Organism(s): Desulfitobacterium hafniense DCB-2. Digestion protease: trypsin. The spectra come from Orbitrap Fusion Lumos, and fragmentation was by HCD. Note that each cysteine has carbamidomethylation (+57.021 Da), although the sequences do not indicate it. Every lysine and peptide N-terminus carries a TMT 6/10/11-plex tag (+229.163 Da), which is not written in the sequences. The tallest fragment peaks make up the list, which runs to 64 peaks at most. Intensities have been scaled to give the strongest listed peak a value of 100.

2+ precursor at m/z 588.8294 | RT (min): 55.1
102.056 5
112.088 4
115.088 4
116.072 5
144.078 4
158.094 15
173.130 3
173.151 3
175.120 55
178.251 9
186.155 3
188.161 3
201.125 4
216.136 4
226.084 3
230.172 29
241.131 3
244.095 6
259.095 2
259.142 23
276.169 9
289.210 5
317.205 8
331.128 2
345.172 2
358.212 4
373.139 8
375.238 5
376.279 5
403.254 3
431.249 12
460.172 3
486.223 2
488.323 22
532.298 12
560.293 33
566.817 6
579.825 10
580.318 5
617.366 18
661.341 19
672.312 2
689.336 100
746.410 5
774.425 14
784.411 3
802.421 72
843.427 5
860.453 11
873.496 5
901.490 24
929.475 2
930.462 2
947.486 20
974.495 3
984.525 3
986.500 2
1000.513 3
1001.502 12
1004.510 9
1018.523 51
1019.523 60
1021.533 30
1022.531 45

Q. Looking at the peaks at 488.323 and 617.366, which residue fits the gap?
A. The peaks are 129.043 apart, matching glutamate (E) with residue mass 129.043.

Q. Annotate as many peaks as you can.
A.
m/z 175.120: y1 +R
m/z 276.169: y2 +T
m/z 375.238: y3 +V
m/z 488.323: y4 +L
m/z 617.366: y5 +E
m/z 746.410: y6 +E
m/z 860.453: y7 +N
m/z 317.205: b1 +S
m/z 431.249: b2 +N
m/z 560.293: b3 +E
m/z 689.336: b4 +E
m/z 802.421: b5 +L
m/z 901.490: b6 +V
m/z 158.094: y1-NH3
m/z 259.142: y2-NH3
m/z 358.212: y3-NH3
m/z 843.427: y7-NH3
m/z 672.312: b4-NH3
m/z 784.411: b5-H2O
m/z 984.525: b7-H2O
m/z 289.210: a1
m/z 403.254: a2
m/z 532.298: a3
m/z 661.341: a4
m/z 774.425: a5
m/z 873.496: a6
m/z 579.825: prec-H2O++
m/z 580.318: prec-NH3++
m/z 173.130: int VT-CO
m/z 201.125: int VT
m/z 226.084: int NE-H2O
m/z 244.095: int NE
m/z 259.095: int EE
m/z 373.139: int NEE
m/z 486.223: int NEEL
m/z 102.056: immonium E
m/z 112.088: immonium R-NH3
m/z 230.172: cleaved tag

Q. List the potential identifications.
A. SNEELVTR (near certain)

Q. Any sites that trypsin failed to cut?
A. No site was missed.